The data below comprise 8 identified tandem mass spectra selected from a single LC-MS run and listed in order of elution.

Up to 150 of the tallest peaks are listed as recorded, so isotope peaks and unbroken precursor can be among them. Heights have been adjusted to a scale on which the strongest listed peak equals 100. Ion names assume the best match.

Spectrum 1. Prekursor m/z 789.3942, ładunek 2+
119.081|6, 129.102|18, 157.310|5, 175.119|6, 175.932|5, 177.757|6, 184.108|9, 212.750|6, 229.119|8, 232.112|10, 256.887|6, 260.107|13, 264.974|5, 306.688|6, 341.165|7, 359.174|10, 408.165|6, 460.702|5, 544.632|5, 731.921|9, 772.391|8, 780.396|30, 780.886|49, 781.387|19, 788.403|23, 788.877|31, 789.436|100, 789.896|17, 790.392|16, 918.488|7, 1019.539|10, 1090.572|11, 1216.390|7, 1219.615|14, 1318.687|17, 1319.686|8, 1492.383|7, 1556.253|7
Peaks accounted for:
- 129.102: y1-H2O+
- 229.119: internal VE
- 232.112: a2+
- 260.107: b2+
- 341.165: b3-H2O+
- 359.174: b3+
- 780.396: prec-H2O++
- 780.886: prec-NH3++
- 781.387: prec-NH3++ M+1
- 918.488: y9+
- 1019.539: y10+
- 1090.572: y11+
- 1219.615: y12+
- 1318.687: y13+
- 1319.686: y13+ M+1
Assignment: QMVEATGGESEALKK (prob. 90%)
Neutral mass: 1576.774 Da

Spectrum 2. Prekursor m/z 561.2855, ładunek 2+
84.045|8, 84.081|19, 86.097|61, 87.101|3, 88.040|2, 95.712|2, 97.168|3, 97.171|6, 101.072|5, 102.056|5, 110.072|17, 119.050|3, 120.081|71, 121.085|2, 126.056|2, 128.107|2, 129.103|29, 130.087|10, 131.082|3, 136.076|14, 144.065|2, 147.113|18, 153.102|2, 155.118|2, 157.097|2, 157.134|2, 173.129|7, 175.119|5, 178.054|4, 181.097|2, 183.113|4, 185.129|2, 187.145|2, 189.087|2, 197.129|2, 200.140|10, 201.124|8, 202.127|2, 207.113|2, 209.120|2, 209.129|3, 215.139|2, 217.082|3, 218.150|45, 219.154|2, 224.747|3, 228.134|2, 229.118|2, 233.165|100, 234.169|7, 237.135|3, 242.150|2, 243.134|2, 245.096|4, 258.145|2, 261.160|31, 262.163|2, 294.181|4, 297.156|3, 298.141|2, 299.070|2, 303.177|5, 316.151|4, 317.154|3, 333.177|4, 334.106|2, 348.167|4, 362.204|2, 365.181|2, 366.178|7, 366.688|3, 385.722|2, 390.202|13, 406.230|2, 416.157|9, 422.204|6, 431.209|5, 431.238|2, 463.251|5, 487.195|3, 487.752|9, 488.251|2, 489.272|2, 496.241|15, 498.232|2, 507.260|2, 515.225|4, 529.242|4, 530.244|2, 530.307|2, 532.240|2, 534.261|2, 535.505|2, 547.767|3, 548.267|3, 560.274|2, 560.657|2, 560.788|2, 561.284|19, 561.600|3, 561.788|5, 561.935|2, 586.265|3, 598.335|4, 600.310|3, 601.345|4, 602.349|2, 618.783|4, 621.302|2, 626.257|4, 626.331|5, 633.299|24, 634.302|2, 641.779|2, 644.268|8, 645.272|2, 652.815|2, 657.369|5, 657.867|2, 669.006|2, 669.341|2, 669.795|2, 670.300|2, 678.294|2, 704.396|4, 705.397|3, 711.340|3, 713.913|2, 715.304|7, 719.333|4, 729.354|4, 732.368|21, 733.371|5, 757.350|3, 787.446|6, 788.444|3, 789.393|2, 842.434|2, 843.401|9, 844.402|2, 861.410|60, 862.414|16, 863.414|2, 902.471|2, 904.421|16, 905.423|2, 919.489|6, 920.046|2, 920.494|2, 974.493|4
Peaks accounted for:
- 84.045: imm(E-H2O)
- 84.081: imm(K-NH3)
- 86.097: imm(L/I)
- 87.101: imm(L/I) M+1
- 88.040: imm(D)
- 102.056: imm(E)
- 110.072: imm(H)
- 120.081: imm(F)
- 121.085: imm(F) M+1
- 129.103: y1-H2O+
- 130.087: y1-NH3+
- 136.076: imm(Y)
- 147.113: y1+
- 200.140: y2-H2O+
- 201.124: y2-NH3+
- 202.127: y2-NH3+ M+1
- 215.139: internal IE-CO
- 218.150: y2+
- 219.154: y2+ M+1
- 229.118: internal EV
- 233.165: a2+
- 234.169: a2+ M+1
- 237.135: internal VH
- 243.134: internal IE
- 261.160: b2+
- 262.163: b2+ M+1
- 316.151: y3-NH3+
- 333.177: y3+
- 348.167: internal EVH-H2O
- 362.204: a3+
- 366.178: internal EVH
- 366.688: y6++
- 390.202: b3+
- 416.157: internal HYD
- 422.204: y7-H2O++
- 431.209: y7++
- 487.195: internal HYDA
- 487.752: y8++
- 488.251: y8++ M+1
- 489.272: b4+
- 496.241: y4+
- 515.225: internal VHYD
- 529.242: internal EVHY
- 530.244: internal EVHY M+1
- 561.284: prec++
- 561.788: prec++ M+1
- 598.335: a5+
- 626.331: b5+
- 633.299: y5+
- 634.302: y5+ M+1
- 732.368: y6+
- 733.371: y6+ M+1
- 789.393: b6+
- 843.401: y7-H2O+
- 844.402: y7-H2O+ M+1
- 861.410: y7+
- 862.414: y7+ M+1
- 863.414: y7+ M+2
- 904.421: b7+
- 905.423: b7+ M+1
- 974.493: y8+
Assignment: FIEVHYDAK (prob. 99%)
Neutral mass: 1120.556 Da

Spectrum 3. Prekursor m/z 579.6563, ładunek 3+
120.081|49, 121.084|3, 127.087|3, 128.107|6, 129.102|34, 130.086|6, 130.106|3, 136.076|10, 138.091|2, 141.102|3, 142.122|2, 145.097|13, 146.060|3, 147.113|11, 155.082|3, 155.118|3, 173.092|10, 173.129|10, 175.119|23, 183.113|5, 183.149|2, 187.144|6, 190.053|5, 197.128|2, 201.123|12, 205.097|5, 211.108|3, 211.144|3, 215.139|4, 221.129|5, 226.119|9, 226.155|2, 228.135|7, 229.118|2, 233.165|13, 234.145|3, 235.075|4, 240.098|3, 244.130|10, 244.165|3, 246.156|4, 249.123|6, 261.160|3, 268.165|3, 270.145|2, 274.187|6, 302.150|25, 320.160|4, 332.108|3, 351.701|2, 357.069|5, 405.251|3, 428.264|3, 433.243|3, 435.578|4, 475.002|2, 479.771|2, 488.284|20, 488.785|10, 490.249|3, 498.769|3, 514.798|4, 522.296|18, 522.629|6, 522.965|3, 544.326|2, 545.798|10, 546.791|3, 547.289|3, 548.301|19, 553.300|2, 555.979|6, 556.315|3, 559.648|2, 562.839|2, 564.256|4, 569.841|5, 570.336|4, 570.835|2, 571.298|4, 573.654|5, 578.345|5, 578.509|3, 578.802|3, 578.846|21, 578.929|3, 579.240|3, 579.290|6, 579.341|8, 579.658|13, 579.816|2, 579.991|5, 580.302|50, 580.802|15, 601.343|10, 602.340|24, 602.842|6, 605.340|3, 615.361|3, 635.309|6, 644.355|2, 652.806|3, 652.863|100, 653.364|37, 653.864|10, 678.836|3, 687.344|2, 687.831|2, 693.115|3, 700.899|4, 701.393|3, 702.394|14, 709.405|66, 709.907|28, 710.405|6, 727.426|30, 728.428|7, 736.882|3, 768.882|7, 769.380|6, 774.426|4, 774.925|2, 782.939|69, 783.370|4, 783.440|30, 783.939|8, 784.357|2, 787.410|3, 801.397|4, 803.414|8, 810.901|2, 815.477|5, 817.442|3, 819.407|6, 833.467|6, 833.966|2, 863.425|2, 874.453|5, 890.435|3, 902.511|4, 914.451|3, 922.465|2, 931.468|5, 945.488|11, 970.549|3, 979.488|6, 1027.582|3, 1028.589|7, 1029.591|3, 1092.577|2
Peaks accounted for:
- 120.081: imm(F)
- 121.084: imm(F) M+1
- 145.097: a2+
- 155.082: b2-H2O+
- 173.092: b2+
- 175.119: y1+
- 187.144: internal IT-CO
- 197.128: internal IT-H2O
- 201.123: internal LD-CO
- 215.139: internal IT
- 221.129: internal TF-CO
- 229.118: internal LD
- 233.165: internal FI-CO
- 244.130: internal DK
- 249.123: internal TF
- 261.160: internal FI
- 302.150: b3-H2O+
- 320.160: b3+
- 405.251: a4+
- 433.243: b4+
- 479.771: y7-NH3++
- 488.284: y7++
- 488.785: y7++ M+1
- 522.296: y12+++
- 522.629: y12+++ M+1
- 522.965: y12+++ M+2
- 545.798: y8++
- 555.979: y13+++
- 556.315: y13+++ M+1
- 573.654: prec-H2O+++
- 579.658: prec+++
- 579.991: prec+++ M+1
- 602.340: y9++
- 602.842: y9++ M+1
- 605.340: y4+
- 644.355: y10-NH3++
- 652.863: y10++
- 653.364: y10++ M+1
- 653.864: y10++ M+2
- 700.899: y11-NH3++
- 709.405: y11++
- 709.907: y11++ M+1
- 710.405: y11++ M+2
- 774.426: y12-NH3++
- 774.925: y12-NH3++ M+1
- 782.939: y12++
- 783.440: y12++ M+1
- 783.939: y12++ M+2
- 833.467: y13++
- 833.966: y13++ M+1
Assignment: ATFITLDKIEHHRR (prob. 99%)
Neutral mass: 1735.947 Da

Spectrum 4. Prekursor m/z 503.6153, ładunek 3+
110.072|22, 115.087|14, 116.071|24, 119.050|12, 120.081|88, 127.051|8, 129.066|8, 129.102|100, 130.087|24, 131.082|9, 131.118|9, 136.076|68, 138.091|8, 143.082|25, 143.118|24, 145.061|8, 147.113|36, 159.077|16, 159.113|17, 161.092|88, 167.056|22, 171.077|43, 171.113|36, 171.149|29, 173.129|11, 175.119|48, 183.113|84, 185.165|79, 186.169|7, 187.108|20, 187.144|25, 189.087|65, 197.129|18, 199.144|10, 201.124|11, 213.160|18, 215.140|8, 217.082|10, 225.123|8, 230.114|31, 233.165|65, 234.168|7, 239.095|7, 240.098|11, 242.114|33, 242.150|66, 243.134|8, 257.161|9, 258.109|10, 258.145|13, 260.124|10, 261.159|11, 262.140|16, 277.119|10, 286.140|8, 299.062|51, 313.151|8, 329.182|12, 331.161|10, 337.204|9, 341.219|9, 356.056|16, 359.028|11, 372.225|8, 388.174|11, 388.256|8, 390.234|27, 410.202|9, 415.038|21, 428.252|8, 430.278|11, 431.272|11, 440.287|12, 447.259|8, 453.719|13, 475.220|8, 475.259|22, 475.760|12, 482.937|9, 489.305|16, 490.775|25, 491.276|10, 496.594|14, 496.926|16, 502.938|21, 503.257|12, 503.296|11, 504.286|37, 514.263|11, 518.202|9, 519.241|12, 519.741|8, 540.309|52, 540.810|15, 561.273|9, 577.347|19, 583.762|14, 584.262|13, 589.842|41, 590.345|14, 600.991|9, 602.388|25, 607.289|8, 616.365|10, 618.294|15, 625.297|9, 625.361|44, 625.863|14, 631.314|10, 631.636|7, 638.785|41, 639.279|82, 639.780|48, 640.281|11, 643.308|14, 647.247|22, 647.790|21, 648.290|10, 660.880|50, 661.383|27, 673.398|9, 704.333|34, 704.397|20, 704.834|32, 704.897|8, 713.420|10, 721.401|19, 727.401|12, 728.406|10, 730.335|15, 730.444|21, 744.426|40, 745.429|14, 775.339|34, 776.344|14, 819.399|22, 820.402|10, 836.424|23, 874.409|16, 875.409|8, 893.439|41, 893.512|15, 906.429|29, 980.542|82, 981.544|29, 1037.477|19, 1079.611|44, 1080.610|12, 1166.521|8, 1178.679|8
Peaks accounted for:
- 129.102: y1-H2O+
- 130.087: y1-NH3+
- 136.076: imm(Y)
- 147.113: y1+
- 161.092: a2+
- 171.077: b2-H2O+
- 187.108: y3-NH3++
- 189.087: b2+
- 230.114: internal SAA
- 242.114: b3-H2O+
- 242.150: internal AAV
- 260.124: b3+
- 262.140: y2+
- 313.151: b4-H2O+
- 329.182: internal SAAV
- 331.161: b4+
- 341.219: internal QLV
- 372.225: y3-H2O+
- 390.234: y3+
- 447.259: y7++
- 489.305: y4+
- 490.775: y8++
- 491.276: y8++ M+1
- 540.309: y9++
- 540.810: y9++ M+1
- 589.842: y10++
- 590.345: y10++ M+1
- 602.388: y5+
- 625.361: y11++
- 625.863: y11++ M+1
- 660.880: y12++
- 661.383: y12++ M+1
- 704.397: y13++
- 704.897: y13++ M+1
- 713.420: y6-NH3+
- 730.444: y6+
- 893.512: y7+
- 980.542: y8+
- 981.544: y8+ M+1
- 1079.611: y9+
- 1080.610: y9+ M+1
- 1178.679: y10+
Assignment: TSAAVVSYQLVKDK (prob. 99%)
Neutral mass: 1507.824 Da

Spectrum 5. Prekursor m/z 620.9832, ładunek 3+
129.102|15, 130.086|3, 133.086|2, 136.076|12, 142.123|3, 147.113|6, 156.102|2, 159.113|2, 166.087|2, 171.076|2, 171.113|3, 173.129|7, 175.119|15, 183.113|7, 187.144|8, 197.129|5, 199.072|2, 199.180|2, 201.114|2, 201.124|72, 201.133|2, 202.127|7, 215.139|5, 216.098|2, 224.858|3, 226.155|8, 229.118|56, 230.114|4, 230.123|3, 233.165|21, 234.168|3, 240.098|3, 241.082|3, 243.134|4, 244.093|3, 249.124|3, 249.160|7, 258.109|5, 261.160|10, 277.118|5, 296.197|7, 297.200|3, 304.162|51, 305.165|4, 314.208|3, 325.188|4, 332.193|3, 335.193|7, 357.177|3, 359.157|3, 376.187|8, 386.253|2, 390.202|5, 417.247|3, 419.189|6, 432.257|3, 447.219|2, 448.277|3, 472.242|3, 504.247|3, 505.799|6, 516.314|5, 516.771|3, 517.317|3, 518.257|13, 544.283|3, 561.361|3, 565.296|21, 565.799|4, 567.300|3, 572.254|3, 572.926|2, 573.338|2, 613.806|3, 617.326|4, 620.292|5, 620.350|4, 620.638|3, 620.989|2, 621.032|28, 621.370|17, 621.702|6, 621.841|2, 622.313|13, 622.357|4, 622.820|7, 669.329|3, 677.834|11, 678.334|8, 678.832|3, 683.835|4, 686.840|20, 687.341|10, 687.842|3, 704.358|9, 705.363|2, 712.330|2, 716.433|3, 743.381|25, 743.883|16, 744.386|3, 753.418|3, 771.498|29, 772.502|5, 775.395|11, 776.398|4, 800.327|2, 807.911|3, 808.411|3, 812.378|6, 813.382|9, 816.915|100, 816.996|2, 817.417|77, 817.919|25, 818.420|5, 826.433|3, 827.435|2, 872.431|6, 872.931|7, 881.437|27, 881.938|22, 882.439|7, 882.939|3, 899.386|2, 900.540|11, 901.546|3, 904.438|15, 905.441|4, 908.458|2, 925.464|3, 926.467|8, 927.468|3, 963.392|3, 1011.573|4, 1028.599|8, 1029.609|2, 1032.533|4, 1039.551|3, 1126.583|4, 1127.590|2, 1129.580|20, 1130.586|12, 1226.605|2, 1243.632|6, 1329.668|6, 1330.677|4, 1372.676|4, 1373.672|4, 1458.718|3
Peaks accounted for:
- 175.119: y1+
- 201.124: a2+
- 202.127: a2+ M+1
- 216.098: internal EN-CO
- 226.155: internal PK
- 229.118: b2+
- 230.123: b2+ M+1
- 233.165: internal FI-CO
- 234.168: internal FI-CO M+1
- 243.134: internal IE
- 244.093: internal EN
- 249.124: internal EF-CO
- 261.160: internal FI
- 277.118: internal EF
- 304.162: y2+
- 305.165: y2+ M+1
- 357.177: internal IEN
- 376.187: b3+
- 390.202: internal EFI
- 419.189: y3+
- 504.247: internal FIEN
- 516.771: y9++
- 518.257: y4+
- 565.296: y10++
- 565.799: y10++ M+1
- 613.806: b11-H2O++
- 617.326: y5+
- 677.834: y12-H2O++
- 678.334: y12-H2O++ M+1
- 678.832: y12-H2O++ M+2
- 686.840: y12++
- 687.341: y12++ M+1
- 687.842: y12++ M+2
- 704.358: y6+
- 705.363: y6+ M+1
- 743.381: y13++
- 743.883: y13++ M+1
- 744.386: y13++ M+2
- 775.395: y7+
- 776.398: y7+ M+1
- 807.911: y14-H2O++
- 808.411: y14-H2O++ M+1
- 812.378: b7-NH3+
- 816.915: y14++
- 817.417: y14++ M+1
- 817.919: y14++ M+2
- 818.420: y14++ M+3
- 872.431: y15-H2O++
- 872.931: y15-H2O++ M+1
- 881.437: y15++
- 881.938: y15++ M+1
- 882.439: y15++ M+2
- 882.939: y15++ M+3
- 904.438: y8+
- 905.441: y8+ M+1
- 1032.533: y9+
- 1129.580: y10+
- 1130.586: y10+ M+1
- 1226.605: b11-H2O+
- 1243.632: y11+
- 1372.676: y12+
- 1373.672: y12+ M+1
Assignment: VEFIENPKEASVVDER (prob. 99%)
Neutral mass: 1859.928 Da
Likely interfering peptide: LTQEPILISTK (2+, m/z 621.87): y1+ 147.113, b2+ 215.139, y3+ 335.193, y4+ 448.277, b4+ 472.242, y5+ 561.361, y7+ 771.498, y8+ 900.540, y9+ 1028.599

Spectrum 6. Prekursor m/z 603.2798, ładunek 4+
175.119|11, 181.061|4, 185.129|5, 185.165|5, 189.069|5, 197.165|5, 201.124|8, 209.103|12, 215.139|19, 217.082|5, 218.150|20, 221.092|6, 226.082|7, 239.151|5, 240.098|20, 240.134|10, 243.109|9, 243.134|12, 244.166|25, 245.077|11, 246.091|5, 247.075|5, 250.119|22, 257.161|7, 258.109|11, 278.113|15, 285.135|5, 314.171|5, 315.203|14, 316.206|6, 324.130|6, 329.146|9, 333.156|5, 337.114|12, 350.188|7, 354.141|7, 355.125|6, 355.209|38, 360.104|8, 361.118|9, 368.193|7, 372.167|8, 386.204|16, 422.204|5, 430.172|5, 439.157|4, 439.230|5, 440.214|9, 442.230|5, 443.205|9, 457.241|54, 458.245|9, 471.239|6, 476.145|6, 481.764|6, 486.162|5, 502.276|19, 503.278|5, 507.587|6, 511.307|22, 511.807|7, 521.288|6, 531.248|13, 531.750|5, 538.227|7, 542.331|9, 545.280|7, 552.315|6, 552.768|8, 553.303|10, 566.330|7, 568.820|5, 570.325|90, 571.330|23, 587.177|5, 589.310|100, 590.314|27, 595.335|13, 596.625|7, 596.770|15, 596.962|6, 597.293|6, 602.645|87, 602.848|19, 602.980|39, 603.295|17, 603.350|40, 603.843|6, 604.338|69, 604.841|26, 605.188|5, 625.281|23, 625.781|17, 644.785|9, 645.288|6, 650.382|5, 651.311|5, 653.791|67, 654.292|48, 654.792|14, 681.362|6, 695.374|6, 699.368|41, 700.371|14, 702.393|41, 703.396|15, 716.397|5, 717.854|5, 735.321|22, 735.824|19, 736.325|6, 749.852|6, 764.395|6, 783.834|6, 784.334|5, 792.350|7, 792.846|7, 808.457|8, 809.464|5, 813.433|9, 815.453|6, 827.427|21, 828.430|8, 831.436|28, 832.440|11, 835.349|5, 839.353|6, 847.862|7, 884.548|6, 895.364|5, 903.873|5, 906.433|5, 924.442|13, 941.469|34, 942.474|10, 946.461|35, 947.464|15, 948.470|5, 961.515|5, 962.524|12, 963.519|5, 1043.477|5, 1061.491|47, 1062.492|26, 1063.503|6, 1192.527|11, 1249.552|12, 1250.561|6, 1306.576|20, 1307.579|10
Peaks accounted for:
- 185.129: internal AI
- 189.069: internal GM
- 201.124: y2-NH3+
- 209.103: internal HA
- 215.139: internal IE-CO
- 217.082: internal DE-CO
- 218.150: y2+
- 221.092: internal YG
- 239.151: b2-H2O+
- 240.098: internal QE-H2O
- 240.134: b2-NH3+
- 243.109: internal QN
- 243.134: internal IE
- 245.077: internal DE
- 246.091: internal GGM
- 247.075: internal MD
- 250.119: internal NY-CO
- 257.161: b2+
- 258.109: internal QE
- 278.113: internal NY
- 285.135: internal FH
- 314.171: internal EAI
- 329.146: internal QEA
- 350.188: b6++
- 355.209: y3+
- 360.104: internal DDE
- 361.118: internal GGMD
- 368.193: b3-H2O+
- 372.167: internal SFH
- 386.204: b3+
- 439.230: b4-H2O+
- 440.214: b4-NH3+
- 442.230: internal QEAI
- 443.205: internal SFHA
- 457.241: b4+
- 458.245: b4+ M+1
- 471.239: b8++
- 502.276: y4+
- 503.278: y4+ M+1
- 531.248: y9++
- 531.750: y9++ M+1
- 542.331: a5+
- 552.315: b5-H2O+
- 552.768: b9++
- 553.303: b5-NH3+
- 570.325: b5+
- 571.330: b5+ M+1
- 589.310: y5+
- 590.314: y5+ M+1
- 596.770: y10++
- 625.281: y11++
- 625.781: y11++ M+1
- 644.785: y12-H2O++
- 645.288: y12-H2O++ M+1
- 653.791: y12++
- 654.292: y12++ M+1
- 654.792: y12++ M+2
- 681.362: b6-H2O+
- 699.368: b6+
- 700.371: b6+ M+1
- 702.393: y6+
- 703.396: y6+ M+1
- 735.321: y13++
- 735.824: y13++ M+1
- 736.325: y13++ M+2
- 783.834: y14-NH3++
- 784.334: y14-NH3++ M+1
- 792.350: y14++
- 792.846: y14++ M+1
- 813.433: y7-H2O+
- 827.427: b7+
- 828.430: b7+ M+1
- 831.436: y7+
- 832.440: y7+ M+1
- 847.862: y15-NH3++
- 924.442: b8-NH3+
- 941.469: b8+
- 942.474: b8+ M+1
- 946.461: y8+
- 947.464: y8+ M+1
- 948.470: y8+ M+2
- 1043.477: y9-H2O+
- 1061.491: y9+
- 1062.492: y9+ M+1
- 1063.503: y9+ M+2
- 1192.527: y10+
- 1249.552: y11+
- 1250.561: y11+ M+1
- 1306.576: y12+
- 1307.579: y12+ M+1
Assignment: KQEAIEQNYGGMDDEISFHAK (prob. 99%)
Neutral mass: 2409.090 Da

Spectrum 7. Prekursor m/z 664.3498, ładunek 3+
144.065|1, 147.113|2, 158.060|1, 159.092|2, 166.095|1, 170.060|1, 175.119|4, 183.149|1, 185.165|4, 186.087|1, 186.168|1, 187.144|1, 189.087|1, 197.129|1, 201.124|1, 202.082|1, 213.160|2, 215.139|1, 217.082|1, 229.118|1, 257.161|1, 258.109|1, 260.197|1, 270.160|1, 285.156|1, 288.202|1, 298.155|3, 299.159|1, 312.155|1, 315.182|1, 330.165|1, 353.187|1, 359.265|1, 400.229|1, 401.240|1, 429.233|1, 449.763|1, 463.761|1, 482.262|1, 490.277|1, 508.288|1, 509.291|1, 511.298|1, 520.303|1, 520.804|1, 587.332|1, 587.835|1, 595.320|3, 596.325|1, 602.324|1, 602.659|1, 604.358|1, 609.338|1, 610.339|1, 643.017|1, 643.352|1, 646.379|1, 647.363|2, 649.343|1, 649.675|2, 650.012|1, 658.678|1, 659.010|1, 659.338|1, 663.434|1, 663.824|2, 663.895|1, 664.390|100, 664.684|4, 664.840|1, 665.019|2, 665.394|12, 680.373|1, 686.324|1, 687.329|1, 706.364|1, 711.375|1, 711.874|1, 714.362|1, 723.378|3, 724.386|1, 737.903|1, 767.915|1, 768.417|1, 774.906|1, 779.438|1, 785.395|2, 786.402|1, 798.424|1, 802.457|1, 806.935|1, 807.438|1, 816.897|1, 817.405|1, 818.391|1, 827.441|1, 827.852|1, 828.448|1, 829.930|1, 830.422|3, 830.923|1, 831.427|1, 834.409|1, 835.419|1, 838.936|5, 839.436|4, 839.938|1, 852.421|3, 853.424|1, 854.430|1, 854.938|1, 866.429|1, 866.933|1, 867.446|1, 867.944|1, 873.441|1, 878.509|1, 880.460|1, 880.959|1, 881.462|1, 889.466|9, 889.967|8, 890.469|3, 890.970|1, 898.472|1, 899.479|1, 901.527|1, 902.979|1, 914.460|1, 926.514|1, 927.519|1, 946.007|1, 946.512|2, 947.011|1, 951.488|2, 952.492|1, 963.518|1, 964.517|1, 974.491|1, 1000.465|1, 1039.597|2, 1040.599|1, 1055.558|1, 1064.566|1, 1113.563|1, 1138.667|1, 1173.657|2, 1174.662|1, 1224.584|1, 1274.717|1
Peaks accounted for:
- 147.113: y1+
- 159.092: imm(W)
- 260.197: y2+
- 298.155: b2-NH3+
- 299.159: b2-NH3+ M+1
- 315.182: b2+
- 359.265: y3+
- 429.233: internal TDVL
- 482.262: y8++
- 587.332: y10++
- 587.835: y10++ M+1
- 602.324: y15+++
- 602.659: y15+++ M+1
- 643.017: prec-CH4SO+++
- 643.352: prec-CH4SO+++ M+1
- 658.678: prec-NH3+++
- 659.010: prec-NH3+++ M+1
- 659.338: prec-NH3+++ M+2
- 774.906: y13++
- 806.935: y14-CH4SO++
- 807.438: y14-CH4SO++ M+1
- 816.897: b13++
- 817.405: b13++ M+1
- 818.391: b6+
- 829.930: y14-H2O++
- 830.422: y14-NH3++
- 830.923: y14-NH3++ M+1
- 831.427: y14-NH3++ M+2
- 835.419: y7+
- 838.936: y14++
- 839.436: y14++ M+1
- 839.938: y14++ M+2
- 866.429: b14++
- 866.933: b14++ M+1
- 902.979: y15++
- 914.460: b15-NH3++
- 963.518: y8+
- 964.517: y8+ M+1
- 1173.657: y10+
- 1174.662: y10+ M+1
Assignment: WKQEM[Oxidation]VPIKEMTDVLK (prob. 99%)
Neutral mass: 1990.028 Da

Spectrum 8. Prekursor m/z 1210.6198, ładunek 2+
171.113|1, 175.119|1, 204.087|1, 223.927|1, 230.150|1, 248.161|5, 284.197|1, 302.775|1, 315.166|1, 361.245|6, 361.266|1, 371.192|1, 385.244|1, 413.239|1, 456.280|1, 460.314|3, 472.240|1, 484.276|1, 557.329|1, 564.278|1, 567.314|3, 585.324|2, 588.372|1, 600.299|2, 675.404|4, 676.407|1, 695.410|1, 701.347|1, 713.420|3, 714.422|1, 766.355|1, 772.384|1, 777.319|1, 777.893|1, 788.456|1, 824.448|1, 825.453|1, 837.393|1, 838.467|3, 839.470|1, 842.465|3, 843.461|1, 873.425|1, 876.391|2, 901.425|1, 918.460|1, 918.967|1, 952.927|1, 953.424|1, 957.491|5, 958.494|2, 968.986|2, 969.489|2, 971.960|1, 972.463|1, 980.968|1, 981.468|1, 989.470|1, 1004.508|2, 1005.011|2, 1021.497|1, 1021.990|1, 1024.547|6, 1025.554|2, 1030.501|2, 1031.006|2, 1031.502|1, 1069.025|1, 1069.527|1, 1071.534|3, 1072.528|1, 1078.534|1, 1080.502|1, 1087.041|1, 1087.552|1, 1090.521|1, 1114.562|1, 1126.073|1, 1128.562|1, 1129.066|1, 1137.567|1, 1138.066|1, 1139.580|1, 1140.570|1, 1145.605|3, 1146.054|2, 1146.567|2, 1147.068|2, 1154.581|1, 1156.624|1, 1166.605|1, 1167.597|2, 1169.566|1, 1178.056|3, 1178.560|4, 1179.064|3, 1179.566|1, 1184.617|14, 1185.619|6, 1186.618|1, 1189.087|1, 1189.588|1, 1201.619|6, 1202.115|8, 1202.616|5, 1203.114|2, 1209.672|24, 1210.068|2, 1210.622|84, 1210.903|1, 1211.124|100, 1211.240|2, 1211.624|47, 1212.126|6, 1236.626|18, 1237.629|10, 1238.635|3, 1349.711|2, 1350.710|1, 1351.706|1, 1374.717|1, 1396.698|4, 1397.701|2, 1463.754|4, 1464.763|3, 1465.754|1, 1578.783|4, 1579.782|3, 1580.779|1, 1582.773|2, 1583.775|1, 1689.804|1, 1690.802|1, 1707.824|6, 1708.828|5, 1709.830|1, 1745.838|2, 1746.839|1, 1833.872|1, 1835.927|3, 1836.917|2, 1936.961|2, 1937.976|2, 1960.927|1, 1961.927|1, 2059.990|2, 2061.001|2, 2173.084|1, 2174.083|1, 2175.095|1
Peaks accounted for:
- 171.113: b2+
- 230.150: y2-H2O+
- 248.161: y2+
- 284.197: b3+
- 315.166: internal SQV
- 361.245: y3+
- 371.192: internal GLEA
- 385.244: a4+
- 413.239: b4+
- 456.280: a5+
- 460.314: y4+
- 484.276: b5+
- 557.329: a6+
- 567.314: b6-H2O+
- 585.324: b6+
- 588.372: y5+
- 675.404: y6+
- 676.407: y6+ M+1
- 695.410: b7-H2O+
- 713.420: b7+
- 714.422: b7+ M+1
- 777.319: internal PDWYSQ
- 824.448: b8-H2O+
- 825.453: b8-H2O+ M+1
- 838.467: y7+
- 839.470: y7+ M+1
- 842.465: b8+
- 843.461: b8+ M+1
- 873.425: b15++
- 918.460: y15++
- 918.967: y15++ M+1
- 957.491: b9+
- 958.494: b9+ M+1
- 968.986: y16++
- 969.489: y16++ M+1
- 971.960: b17-H2O++
- 972.463: b17-NH3++
- 980.968: b17++
- 981.468: b17++ M+1
- 1004.508: y17++
- 1005.011: y17++ M+1
- 1021.497: b18-H2O++
- 1021.990: b18-NH3++
- 1024.547: y8+
- 1025.554: y8+ M+1
- 1030.501: b18++
- 1031.006: b18++ M+1
- 1031.502: b18++ M+2
- 1069.025: y18++
- 1069.527: y18++ M+1
- 1071.534: b10+
- 1078.534: b19-NH3++
- 1087.041: b19++
- 1087.552: b19++ M+1
- 1128.562: b20-H2O++
- 1129.066: b20-H2O++ M+1
- 1137.567: b20++
- 1138.066: b20++ M+1
- 1139.580: y9+
- 1156.624: a11+
- 1166.605: b11-H2O+
- 1167.597: b11-NH3+
- 1184.617: b11+
- 1185.619: b11+ M+1
- 1186.618: b11+ M+2
- 1201.619: prec-H2O++
- 1202.115: prec-H2O++ M+1
- 1202.616: prec-H2O++ M+2
- 1203.114: prec-H2O++ M+3
- 1210.622: prec++
- 1211.124: prec++ M+1
- 1211.624: prec++ M+2
- 1212.126: prec++ M+3
- 1236.626: y10+
- 1237.629: y10+ M+1
- 1238.635: y10+ M+2
- 1349.711: y11+
- 1350.710: y11+ M+1
- 1351.706: y11+ M+2
- 1396.698: b13+
- 1397.701: b13+ M+1
- 1463.754: y12+
- 1464.763: y12+ M+1
- 1465.754: y12+ M+2
- 1578.783: y13+
- 1579.782: y13+ M+1
- 1580.779: y13+ M+2
- 1582.773: b14+
- 1583.775: b14+ M+1
- 1689.804: y14-H2O+
- 1690.802: y14-H2O+ M+1
- 1707.824: y14+
- 1708.828: y14+ M+1
- 1709.830: y14+ M+2
- 1745.838: b15+
- 1746.839: b15+ M+1
- 1835.927: y15+
- 1836.917: y15+ M+1
- 1936.961: y16+
- 1937.976: y16+ M+1
- 1960.927: b17+
- 1961.927: b17+ M+1
- 2059.990: b18+
- 2061.001: b18+ M+1
- 2173.084: b19+
- 2174.083: b19+ M+1
- 2175.095: b19+ M+2
Assignment: LGLEATKEDNLPDWYSQVITK (prob. 99%)
Neutral mass: 2419.225 Da

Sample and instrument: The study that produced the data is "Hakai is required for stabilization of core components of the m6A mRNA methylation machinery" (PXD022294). organism=Drosophila melanogaster. The digesting enzyme was trypsin. Spectra were recorded on Q Exactive Plus using HCD fragmentation.